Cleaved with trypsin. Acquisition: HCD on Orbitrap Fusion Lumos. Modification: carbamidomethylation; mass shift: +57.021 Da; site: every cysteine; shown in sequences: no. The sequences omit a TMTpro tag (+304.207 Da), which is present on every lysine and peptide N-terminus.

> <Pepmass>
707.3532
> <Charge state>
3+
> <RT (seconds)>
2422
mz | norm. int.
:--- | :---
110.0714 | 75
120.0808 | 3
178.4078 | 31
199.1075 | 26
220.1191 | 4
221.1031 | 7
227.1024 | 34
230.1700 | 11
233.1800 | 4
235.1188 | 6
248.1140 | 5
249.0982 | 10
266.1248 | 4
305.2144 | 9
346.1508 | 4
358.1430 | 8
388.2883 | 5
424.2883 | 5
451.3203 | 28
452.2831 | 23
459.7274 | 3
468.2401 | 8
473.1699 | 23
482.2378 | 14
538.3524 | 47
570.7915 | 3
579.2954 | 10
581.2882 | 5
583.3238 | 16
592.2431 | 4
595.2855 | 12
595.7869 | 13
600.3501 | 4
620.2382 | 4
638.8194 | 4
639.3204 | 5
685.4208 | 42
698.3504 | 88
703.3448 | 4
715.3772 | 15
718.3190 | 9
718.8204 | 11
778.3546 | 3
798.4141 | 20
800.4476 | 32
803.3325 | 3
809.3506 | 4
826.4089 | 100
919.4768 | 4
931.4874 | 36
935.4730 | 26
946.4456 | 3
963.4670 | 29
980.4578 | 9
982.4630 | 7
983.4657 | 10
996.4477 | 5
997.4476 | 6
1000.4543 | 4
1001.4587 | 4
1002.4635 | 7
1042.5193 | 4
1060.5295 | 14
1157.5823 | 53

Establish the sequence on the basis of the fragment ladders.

Precursor m/z 707.3532 at 3+ works out to 2119.038 Da neutral mass.

y ladder, starting at 19.018 for water plus a proton, read from the C-terminus:
y1 451.3203: +432.3025 = K(+304.21)
y2 538.3524: +87.0321 = S
y3 685.4208: +147.0684 = F
y4 800.4476: +115.0268 = D
y5 931.4874: +131.0398 = M
y7 1157.5823: +226.0949 = a gap (could be E + P, in either order)
Interval from the last y ion to the full peptide (MH+): 962.46 = residues not identified by this step

b series, reading in from the N-terminus, initial value a proton (1.007):
b1 452.2831: +451.2758 = F with the terminal +304.21
b2 583.3238: +131.0407 = M
b3 698.3504: +115.0266 = D
b4 826.4089: +128.0585 = Q
b5 963.4670: +137.0581 = H
b6 1060.5295: +97.0625 = P

Joining the ladders at b 1060.5295 and y 931.4874: 129.04 = E

Assigned peptide FMDQHPEMDFSK, theoretical mass 2119.036 Da.

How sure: high
Peak labels: b4 826.4089, b3 698.3504, imm. H 110.0714, y7 1157.5823, y2 538.3524, y3 685.4208, y5 931.4874, int PE 227.1024, y4 800.4476, b5 963.4670, y1 451.3203, int PE-CO 199.1075, a5 935.4730, int PEMD 473.1699, b1 452.2831, a4 798.4141, b2 583.3238, b5 2+ 482.2378, b6 1060.5295, b7 2+ iso1 595.7869, b7 2+ 595.2855, b9 2+ iso1 718.8204, y7 2+ 579.2954, b9 2+ 718.3190, intact tag 305.2144, int PEM 358.1430, int HP 235.1188, a1 424.2883, y8-H2O 2+ iso1 639.3204, y9-NH3 2+ 703.3448, b6-H2O 1042.5193, y8-H2O 2+ 638.8194, int PEMDF 620.2382, int QH 266.1248, imm. F 120.0808, b5-NH3 946.4456